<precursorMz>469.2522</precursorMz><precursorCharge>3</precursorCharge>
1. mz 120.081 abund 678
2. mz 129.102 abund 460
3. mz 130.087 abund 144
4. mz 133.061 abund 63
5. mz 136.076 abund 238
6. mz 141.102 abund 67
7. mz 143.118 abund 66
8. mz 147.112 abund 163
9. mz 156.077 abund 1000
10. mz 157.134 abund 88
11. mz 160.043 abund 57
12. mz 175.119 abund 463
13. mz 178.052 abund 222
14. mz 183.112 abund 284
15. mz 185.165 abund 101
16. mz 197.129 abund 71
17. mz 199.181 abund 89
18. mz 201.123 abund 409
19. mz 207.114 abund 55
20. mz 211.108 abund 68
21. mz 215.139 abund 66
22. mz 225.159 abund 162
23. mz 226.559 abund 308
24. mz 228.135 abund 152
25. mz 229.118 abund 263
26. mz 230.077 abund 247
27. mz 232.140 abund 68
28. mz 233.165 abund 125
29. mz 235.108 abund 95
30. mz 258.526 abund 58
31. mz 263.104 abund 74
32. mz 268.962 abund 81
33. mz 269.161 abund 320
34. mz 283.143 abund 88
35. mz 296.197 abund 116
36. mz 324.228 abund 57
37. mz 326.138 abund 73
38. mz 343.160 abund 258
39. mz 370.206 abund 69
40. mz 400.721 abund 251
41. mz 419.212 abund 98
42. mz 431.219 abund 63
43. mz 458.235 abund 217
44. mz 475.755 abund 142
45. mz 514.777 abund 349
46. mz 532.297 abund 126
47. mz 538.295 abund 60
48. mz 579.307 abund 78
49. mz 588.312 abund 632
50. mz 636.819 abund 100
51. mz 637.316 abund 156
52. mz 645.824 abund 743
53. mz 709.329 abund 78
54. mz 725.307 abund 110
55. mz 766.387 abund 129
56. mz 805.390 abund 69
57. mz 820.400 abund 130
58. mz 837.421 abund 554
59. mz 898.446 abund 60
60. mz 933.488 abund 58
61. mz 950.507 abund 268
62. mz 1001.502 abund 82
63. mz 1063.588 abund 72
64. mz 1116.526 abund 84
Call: INDLIAYRDANK, 0.99
Theoretical neutral mass: 1404.7361 Da; Precursor error: -1.0 ppm; Cleavages seen: 6 of 11; Protein's organism: Fervidobacterium changbaicum; Cleavage: one end was not made by the enzyme; Order not shown by the fragments: I1-N2, Y7-N11
Peaks accounted for:
129.10  y1-H2O
130.09  y1-NH3
136.08  Y immonium
147.11  y1
211.11  b2-NH3
228.14  b2
326.14  b3-NH3
343.16  b3
419.21  y7++
475.76  y8++
532.30  y9++
766.39  y6
820.40  y7-NH3
837.42  y7
933.49  y8-NH3
950.51  y8
1063.59  y9

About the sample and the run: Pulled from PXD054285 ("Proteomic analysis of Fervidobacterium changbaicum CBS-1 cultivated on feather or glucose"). Material from Fervidobacterium changbaicum was analysed. Experimental condition: strain: CBS-1; genome: CP026721. The digest was prepared with trypsin. Measured on Orbitrap Exploris 480.